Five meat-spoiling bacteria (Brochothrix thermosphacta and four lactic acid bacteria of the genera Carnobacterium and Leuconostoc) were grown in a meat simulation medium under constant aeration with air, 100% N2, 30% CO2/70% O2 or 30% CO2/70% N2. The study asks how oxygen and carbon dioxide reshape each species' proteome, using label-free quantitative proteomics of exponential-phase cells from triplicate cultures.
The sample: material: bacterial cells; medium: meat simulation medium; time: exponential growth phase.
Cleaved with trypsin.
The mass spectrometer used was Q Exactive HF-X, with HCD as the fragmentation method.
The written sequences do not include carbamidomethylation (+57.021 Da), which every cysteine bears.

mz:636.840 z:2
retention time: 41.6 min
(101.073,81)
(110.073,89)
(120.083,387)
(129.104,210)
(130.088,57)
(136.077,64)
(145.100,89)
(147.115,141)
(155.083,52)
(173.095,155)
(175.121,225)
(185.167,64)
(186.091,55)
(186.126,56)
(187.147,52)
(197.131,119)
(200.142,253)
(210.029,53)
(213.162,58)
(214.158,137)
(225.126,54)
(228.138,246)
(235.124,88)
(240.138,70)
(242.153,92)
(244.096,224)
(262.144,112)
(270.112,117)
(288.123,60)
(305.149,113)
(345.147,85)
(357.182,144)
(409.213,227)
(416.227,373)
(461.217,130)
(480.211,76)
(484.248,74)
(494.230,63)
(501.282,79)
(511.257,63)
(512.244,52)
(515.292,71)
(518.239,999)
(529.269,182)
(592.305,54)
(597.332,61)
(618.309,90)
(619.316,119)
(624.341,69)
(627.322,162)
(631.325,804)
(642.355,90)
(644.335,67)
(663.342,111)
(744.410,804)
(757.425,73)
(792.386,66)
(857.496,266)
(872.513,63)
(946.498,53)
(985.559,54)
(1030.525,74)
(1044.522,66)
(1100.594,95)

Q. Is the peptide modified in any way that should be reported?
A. No reportable modification.

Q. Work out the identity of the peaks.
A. y_1 +R at 175.121, y_4 +GND at 461.217, y_5 +G at 518.239, y_6 +I at 631.325, y_7 +L at 744.410, y_8 +L at 857.496, y_9 +Q at 985.559, y_10 +D at 1100.594, b_2 +AT at 173.095, b_3 +D at 288.123, b_5 +QL at 529.269, b_6 +L at 642.355, b_2-H2O at 155.083, b_3-H2O at 270.112, b_5-H2O at 511.257, b_5-NH3 at 512.244, b_6-H2O at 624.341, a_2 at 145.100, int QL-CO at 214.158, int IGG at 228.138, int QL at 242.153, int DQ at 244.096, int TDQ at 345.147, int DQL at 357.182, Imm-Q at 101.073

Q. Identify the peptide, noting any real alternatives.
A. ATDQLLIGGNDR (99%)

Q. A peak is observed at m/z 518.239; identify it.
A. m/z 518.239: y_5, the last 5 residues (GGNDR), charge 1+.

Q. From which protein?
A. DUF402 family protein (BTBSAS_260002, A0A1D2KWV4, Brochothrix thermosphacta), residues 33 to 44.

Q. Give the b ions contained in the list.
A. b2, b3, b5 and b6.

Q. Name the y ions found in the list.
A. y1, y4, y5, y6, y7, y8, y9 and y10.